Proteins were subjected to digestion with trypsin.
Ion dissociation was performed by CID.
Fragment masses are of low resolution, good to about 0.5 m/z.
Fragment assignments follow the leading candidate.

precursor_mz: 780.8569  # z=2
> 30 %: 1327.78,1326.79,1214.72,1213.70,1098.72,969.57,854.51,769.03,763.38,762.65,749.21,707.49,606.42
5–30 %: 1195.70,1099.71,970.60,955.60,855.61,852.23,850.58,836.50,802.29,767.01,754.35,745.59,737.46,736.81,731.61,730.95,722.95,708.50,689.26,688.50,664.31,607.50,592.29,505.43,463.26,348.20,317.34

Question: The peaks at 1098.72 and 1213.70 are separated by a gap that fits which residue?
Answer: The gap comes to 114.98. The residue that fits is aspartate (D), residue mass 115.03.

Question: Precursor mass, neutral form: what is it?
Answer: 1559.699 Da, from (m/z − 1.00728) × 2.

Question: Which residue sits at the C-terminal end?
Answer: Lysine [K].

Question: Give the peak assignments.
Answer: [(317.34, "y3+"), (505.43, "y5+"), (606.42, "y6+"), (707.49, "y7+"), (854.51, "y8+"), (969.57, "y9+"), (1098.72, "y10+"), (1213.70, "y11+"), (1326.79, "y12+"), (737.46, "y13++"), (348.20, "b3+"), (463.26, "b4+"), (592.29, "b5+"), (955.60, "b8+"), (1195.70, "y11-H2O+"), (836.50, "b7-H2O+ or y8-H2O+"), (708.50, "y7+ 13C"), (855.61, "y8+ 13C"), (970.60, "y9+ 13C"), (1099.71, "y10+ 13C"), (1214.72, "y11+ 13C"), (1327.78, "y12+ 13C")]

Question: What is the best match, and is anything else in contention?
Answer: SM(+15.99)IDEDFTTSTGIK
Match confidence: 99%
Other candidates: none in contention

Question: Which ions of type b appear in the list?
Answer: b3, b4, b5 and b8.

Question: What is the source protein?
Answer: ABC-type glycerol-3-phosphate transport system, substrate-binding protein (SAMN02745229_03858, A0A1M6F6Y6, Butyrivibrio fibrisolvens), residues 582 to 595.

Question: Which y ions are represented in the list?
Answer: y3, y5, y6, y7, y8, y9, y10, y11, y12 and y13.